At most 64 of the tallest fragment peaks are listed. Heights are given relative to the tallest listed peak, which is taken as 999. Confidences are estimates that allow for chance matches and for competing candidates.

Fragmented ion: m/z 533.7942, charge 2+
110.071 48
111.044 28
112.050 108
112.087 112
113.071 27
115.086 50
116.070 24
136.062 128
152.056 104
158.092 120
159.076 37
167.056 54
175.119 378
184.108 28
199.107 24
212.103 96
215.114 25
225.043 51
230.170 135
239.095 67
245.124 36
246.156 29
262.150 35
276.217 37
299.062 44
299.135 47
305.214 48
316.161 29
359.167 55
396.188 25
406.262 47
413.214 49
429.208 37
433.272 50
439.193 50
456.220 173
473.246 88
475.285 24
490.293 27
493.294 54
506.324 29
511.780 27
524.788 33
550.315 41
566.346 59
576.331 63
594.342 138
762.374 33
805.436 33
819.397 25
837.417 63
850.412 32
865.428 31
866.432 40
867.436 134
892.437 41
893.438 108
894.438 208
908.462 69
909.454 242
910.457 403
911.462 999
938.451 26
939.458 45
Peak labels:
R-NH3 immonium	112.087
y1-NH3	158.092
y1	175.119
y2-NH3	245.124
y2	262.150
internal-PNS	299.135
cleaved tag	305.214
y3-NH3	359.167
b1	406.262
y4-NH3	456.220
y4	473.246
b2-H2O	475.285
b2	493.294
p-H2O++	524.788
a3	566.346
b3-H2O	576.331
b3	594.342
b5	805.436
First choice: (tmtpro)-TSTPNSR (good)
PTMs: a TMTpro tag on the N-terminus
Theoretical neutral mass: 1065.5739 Da
Bond coverage: 5 of 6
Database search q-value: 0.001
Organism: Homo sapiens
Residues the ladder does not order: P4-N5

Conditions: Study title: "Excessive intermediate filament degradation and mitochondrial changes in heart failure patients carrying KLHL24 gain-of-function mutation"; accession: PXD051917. The analysed material came from Homo sapiens. Enzyme: trypsin. Which instrument and fragmentation? Orbitrap Exploris 480 and HCD.